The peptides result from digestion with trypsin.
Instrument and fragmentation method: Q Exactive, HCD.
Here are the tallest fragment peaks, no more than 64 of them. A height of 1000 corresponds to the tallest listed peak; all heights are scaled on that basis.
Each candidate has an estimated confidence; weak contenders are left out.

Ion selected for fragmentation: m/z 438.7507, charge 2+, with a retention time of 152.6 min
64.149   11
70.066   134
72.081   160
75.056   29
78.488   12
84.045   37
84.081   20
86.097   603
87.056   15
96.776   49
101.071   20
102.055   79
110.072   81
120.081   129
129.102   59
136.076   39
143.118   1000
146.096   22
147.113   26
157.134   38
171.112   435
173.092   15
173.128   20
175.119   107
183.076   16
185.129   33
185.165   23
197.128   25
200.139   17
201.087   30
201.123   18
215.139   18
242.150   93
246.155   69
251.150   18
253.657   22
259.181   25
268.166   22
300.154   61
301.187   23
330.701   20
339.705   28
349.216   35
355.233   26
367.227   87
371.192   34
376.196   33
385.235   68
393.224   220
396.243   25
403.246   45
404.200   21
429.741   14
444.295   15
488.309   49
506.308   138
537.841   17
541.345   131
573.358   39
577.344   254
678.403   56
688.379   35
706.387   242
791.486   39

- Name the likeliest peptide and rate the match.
  1) GLEAIFAR, probability 0.99

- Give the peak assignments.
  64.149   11 none
70.066   134 none
72.081   160 none
75.056   29 none
78.488   12 none
84.045   37 immonium E-18
84.081   20 none
86.097   603 immonium L/I
87.056   15 none
96.776   49 none
101.071   20 none
102.055   79 immonium E
110.072   81 none
120.081   129 immonium F
129.102   59 none
136.076   39 none
143.118   1000 a_2
146.096   22 none
147.113   26 none
157.134   38 AI-28 internal
171.112   435 b_2
173.092   15 EA-28 internal
173.128   20 none
175.119   107 y_1
183.076   16 EA-18 internal
185.129   33 AI internal
185.165   23 none
197.128   25 none
200.139   17 none
201.087   30 EA internal
201.123   18 none
215.139   18 none
242.150   93 none
246.155   69 y_2
251.150   18 none
253.657   22 y_4^2
259.181   25 none
268.166   22 none
300.154   61 b_3
301.187   23 none
330.701   20 none
339.705   28 none
349.216   35 none
355.233   26 none
367.227   87 none
371.192   34 b_4
376.196   33 y_3-17
385.235   68 none
393.224   220 y_3
396.243   25 none
403.246   45 none
404.200   21 none
429.741   14 p-18^2
444.295   15 none
488.309   49 none
506.308   138 y_4
537.841   17 none
541.345   131 none
573.358   39 none
577.344   254 y_5
678.403   56 none
688.379   35 y_6-18
706.387   242 y_6
791.486   39 none

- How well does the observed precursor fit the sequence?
  The theoretical value, m/z 438.7505, yields a relative error of +0.4 ppm.

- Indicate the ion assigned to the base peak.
  m/z 143.118 is assigned as a_2, that is, the first 2 residues (GL), charge 1+, minus CO.

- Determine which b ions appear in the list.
  b2, b3 and b4.

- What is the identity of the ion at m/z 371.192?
  The ion b_4 accounts for m/z 371.192: the first 4 residues (GLEA), charge 1+.